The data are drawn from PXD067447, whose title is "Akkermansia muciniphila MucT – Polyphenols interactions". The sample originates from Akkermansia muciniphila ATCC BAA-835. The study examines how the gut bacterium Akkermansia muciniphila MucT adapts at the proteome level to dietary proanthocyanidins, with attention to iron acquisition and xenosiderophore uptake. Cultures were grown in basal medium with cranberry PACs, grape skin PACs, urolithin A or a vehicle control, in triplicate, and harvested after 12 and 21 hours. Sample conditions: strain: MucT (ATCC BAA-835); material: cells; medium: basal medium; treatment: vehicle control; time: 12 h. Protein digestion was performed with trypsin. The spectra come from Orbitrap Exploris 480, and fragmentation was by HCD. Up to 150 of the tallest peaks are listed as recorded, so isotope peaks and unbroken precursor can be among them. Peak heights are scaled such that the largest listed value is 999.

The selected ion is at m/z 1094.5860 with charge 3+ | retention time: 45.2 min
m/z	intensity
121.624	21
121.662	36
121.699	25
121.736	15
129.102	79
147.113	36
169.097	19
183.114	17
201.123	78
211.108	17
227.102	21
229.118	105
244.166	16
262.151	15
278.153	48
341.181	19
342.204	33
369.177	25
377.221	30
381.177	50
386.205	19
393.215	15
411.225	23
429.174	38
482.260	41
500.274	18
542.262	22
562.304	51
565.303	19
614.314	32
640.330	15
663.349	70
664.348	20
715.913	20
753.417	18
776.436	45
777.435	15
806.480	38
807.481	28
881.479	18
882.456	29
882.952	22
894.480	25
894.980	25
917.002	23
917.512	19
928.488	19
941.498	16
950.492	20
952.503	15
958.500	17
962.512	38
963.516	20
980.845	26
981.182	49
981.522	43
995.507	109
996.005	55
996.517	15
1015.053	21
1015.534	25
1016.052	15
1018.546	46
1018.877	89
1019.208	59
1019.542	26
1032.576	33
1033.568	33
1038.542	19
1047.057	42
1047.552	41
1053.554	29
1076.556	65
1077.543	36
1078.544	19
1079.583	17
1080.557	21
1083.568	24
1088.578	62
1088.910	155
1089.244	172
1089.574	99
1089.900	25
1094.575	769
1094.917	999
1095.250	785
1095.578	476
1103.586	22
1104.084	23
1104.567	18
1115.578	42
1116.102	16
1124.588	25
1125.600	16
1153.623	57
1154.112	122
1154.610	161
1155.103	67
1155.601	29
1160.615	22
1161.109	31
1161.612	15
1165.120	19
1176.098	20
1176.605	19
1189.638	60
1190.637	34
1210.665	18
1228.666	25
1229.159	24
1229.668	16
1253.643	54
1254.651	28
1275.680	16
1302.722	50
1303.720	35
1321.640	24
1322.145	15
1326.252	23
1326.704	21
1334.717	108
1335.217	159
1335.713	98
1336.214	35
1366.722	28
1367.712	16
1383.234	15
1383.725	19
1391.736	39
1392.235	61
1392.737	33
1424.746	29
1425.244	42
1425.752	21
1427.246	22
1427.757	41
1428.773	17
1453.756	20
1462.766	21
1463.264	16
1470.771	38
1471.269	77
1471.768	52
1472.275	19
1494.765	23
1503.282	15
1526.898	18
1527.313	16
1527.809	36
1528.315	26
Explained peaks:
- y1, 147.11
- y2, 278.15
- y3, 377.22
- y5, 562.30
- y6, 663.35
- y7, 776.44
- y8, 962.51
- y9, 1076.56
- y10, 1189.64
- y11, 1302.72
- y12++, 715.91
- y16++, 894.48
- y17++, 958.50
- y18++, 1015.05
- y19++, 1079.58
- y22++, 1228.67
- y24++, 1334.72
- y25++, 1391.74
- y26++, 1427.25
- y27++, 1470.77
- y27+++, 980.85
- y28++, 1527.31
- y28+++, 1018.55
- b2, 229.12
- b3, 342.20
- b5, 500.27
- b6, 614.31
- b10, 1053.55
- b11, 1124.59
- b12, 1253.64
- b13, 1366.72
- b14, 1494.77
- b20++, 1047.06
- b21++, 1103.59
- b22++, 1160.62
- y1-H2O, 129.10
- y25-NH3++, 1383.23
- b2-H2O, 211.11
- b4-H2O, 411.23
- b5-H2O, 482.26
- b20-NH3++, 1038.54
- a2, 201.12
- precursor-H2O+++, 1088.58
- precursor-NH3+++, 1088.91
- precursor+++, 1094.58
- int PDK, 341.18
- int ISAN, 386.21
- int PDKVAE, 640.33
- y6 isotope, 664.35
- y7 isotope, 777.44
- y16++ isotope, 894.98
- y8 isotope, 963.52
- y27+++ isotope, 981.18
- y27+++ 2nd isotope, 981.52
- y28+++ isotope, 1018.88
- y28+++ 2nd isotope, 1019.21
- y28+++ 3rd isotope, 1019.54
- b20++ isotope, 1047.55
- precursor-NH3+++ isotope, 1089.24
- precursor-NH3+++ 2nd isotope, 1089.57
- precursor-NH3+++ 3rd isotope, 1089.90
- precursor+++ isotope, 1094.92
- precursor+++ 2nd isotope, 1095.25
- precursor+++ 3rd isotope, 1095.58
- b21++ isotope, 1104.08
- b11 isotope, 1125.60
- b22++ isotope, 1161.11
- b22++ 2nd isotope, 1161.61
- y10 isotope, 1190.64
- y22++ isotope, 1229.16
- y22++ 2nd isotope, 1229.67
- b12 isotope, 1254.65
- y11 isotope, 1303.72
- y24++ isotope, 1335.22
- y24++ 2nd isotope, 1335.71
- y24++ 3rd isotope, 1336.21
- y25-NH3++ isotope, 1383.73
- y25++ isotope, 1392.24
- y25++ 2nd isotope, 1392.74
- y26++ isotope, 1427.76
- y27++ isotope, 1471.27
- y27++ 2nd isotope, 1471.77
- y27++ 3rd isotope, 1472.28
- y28++ isotope, 1527.81
- y28++ 2nd isotope, 1528.32
Rank 1: EVISANPDKVAEIQGGNEKLLNWLTGQVMK (confidence 90%)
Elemental formula: C144H237N39O46S; Error: +7.2 ppm; Matched intensity: 77%; Bond coverage: 22 of 29; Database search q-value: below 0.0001; Protein match: Aspartyl/glutamyl-tRNA(Asn/Gln) amidotransferase subunit B (gatB, B2UMA7); Position in protein: 437-466; Residues the ladder does not order: E1-V2, P7-D8, K9-V10, G15-E18, G26-Q27